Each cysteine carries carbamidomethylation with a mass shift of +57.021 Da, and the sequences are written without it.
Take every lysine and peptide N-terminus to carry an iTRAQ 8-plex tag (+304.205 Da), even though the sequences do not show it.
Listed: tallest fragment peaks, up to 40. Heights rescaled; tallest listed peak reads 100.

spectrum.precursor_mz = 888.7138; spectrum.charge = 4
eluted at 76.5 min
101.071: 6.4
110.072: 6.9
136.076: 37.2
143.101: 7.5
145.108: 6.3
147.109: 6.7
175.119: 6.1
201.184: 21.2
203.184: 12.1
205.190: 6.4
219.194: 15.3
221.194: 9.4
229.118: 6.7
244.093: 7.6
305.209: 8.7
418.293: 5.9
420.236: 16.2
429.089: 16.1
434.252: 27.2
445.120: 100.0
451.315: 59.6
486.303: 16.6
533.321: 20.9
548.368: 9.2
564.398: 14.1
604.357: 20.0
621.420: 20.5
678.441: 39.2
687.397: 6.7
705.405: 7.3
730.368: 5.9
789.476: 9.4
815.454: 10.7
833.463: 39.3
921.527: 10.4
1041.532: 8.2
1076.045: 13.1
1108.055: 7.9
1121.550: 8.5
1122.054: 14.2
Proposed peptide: EVATQPLTQDLLSHEDCYILDQGGLK [0.90]
Molecular formula: C141[13C]14H251N39[15N]2O51S | Monoisotopic mass: 3550.8439 Da | Share of listed intensity explained: 58% | Bonds covered: 12 of 25 | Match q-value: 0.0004 | Source protein: Villin-1 (Vil1, A6JVU7) | Position in protein: 269-294 | Stretches of unproven order: P6-D16, Y18-L20, D21-Q22
Interpreted peaks: y_1 = 451.315; y_2 = 564.398; y_3 = 621.420; y_4 = 678.441; y_6 = 921.527; b_1 = 434.252; b_2 = 533.321; b_3 = 604.357; b_4 = 705.405; b_5 = 833.463; b_16²⁺ = 1041.532; b_17²⁺ = 1121.550; y_5-NH3 = 789.476; b_4-H2O = 687.397; b_5-H2O = 815.454; internal DL = 229.118; internal QD = 244.093; imm. Q = 101.071; imm. H = 110.072; imm. Y = 136.076; whole tag = 305.209; b_17²⁺+i = 1122.054

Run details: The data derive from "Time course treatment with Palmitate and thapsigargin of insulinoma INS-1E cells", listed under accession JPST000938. Taxon: Rattus rattus. Rat INS-1E insulinoma cells were treated with palmitate or thapsigargin over a time course (0, 4, 16, 24 h) in biological duplicate, each set labelled with iTRAQ 8-plex. The study maps the beta-cell proteome response to lipotoxicity and ER stress. Experimental condition: material: INS-1E insulinoma cells; strain: INS-1E. Digestion of the proteins employed trypsin. Instrument: LTQ Orbitrap Velos; fragmentation: HCD.